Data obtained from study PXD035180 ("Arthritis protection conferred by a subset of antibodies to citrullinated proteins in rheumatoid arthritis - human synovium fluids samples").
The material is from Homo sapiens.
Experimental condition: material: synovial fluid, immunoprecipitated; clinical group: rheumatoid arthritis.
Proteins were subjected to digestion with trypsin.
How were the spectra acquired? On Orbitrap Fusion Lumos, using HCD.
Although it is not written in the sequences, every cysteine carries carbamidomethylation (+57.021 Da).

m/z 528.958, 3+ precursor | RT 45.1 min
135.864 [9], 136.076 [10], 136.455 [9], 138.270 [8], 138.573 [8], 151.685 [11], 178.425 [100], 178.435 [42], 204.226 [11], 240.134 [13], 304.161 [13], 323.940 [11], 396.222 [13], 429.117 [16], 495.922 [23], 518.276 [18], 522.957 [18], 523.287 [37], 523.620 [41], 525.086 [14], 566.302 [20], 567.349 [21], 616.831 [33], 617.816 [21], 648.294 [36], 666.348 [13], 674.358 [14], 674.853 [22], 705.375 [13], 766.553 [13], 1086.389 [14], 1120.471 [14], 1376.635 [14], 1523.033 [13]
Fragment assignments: y_2 304.161 | y_5 648.294 | y_9(2+) 566.302 | y_10(2+) 616.831 | b_5 567.349 | p-H2O(3+) 522.957 | p-NH3(3+) 523.287 | p-NH3(3+) iso1 523.620
Match: [Gln->pyro-Glu]-QIKTLIEKTNEER (confidence 90%)
PTMs: cyclisation to pyroglutamate on the N-terminus; Elemental formula: C68H117N19O24; Matched intensity: 32%; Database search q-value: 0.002; Source protein: Clusterin (CLU, P10909); Location: 55-67; Species: Homo sapiens; Measured neutral mass: 1583.852 Da